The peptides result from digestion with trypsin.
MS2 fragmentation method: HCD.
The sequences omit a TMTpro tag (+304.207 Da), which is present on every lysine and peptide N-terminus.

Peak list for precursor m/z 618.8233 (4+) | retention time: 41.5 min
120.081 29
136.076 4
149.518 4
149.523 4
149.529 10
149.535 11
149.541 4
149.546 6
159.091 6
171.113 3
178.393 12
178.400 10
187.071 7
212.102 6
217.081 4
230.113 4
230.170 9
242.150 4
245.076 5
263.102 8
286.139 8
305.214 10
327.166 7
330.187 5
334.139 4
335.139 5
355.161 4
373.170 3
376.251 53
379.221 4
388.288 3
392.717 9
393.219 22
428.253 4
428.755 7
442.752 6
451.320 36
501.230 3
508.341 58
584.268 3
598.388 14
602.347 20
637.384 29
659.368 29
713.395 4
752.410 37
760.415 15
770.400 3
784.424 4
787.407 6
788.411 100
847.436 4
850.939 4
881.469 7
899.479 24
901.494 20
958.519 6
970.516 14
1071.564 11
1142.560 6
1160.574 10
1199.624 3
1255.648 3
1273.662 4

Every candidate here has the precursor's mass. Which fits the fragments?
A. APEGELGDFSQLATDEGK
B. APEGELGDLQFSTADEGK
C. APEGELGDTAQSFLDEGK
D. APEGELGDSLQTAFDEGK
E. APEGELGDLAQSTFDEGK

Candidate D. Series b and y, matched ions: 10 for A, 10 for B, 10 for C, 16 for D and 11 for E.

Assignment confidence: 99%
Peak annotations: 120.081 -> imm(F); 171.113 -> int. LG; 187.071 -> int. EG; 212.102 -> int. QT-H2O; 217.081 -> int. DE-CO; 230.113 -> int. QT; 242.150 -> int. LQ; 245.076 -> int. DE; 263.102 -> int. FD; 286.139 -> int. LGD; 305.214 -> intact tag; 334.139 -> int. AFD; 373.170 -> int. LGDS; 376.251 -> b1; 451.320 -> y1; 508.341 -> y2; 602.347 -> b3; 637.384 -> y3; 659.368 -> b4; 752.410 -> y4; 760.415 -> a5; 770.400 -> b5-H2O; 788.411 -> b5; 881.469 -> y5-H2O; 899.479 -> y5; 901.494 -> b6; 958.519 -> b7; 970.516 -> y6; 1071.564 -> y7; 1142.560 -> b9-H2O; 1160.574 -> b9; 1199.624 -> y8; 1255.648 -> b10-H2O; 1273.662 -> b10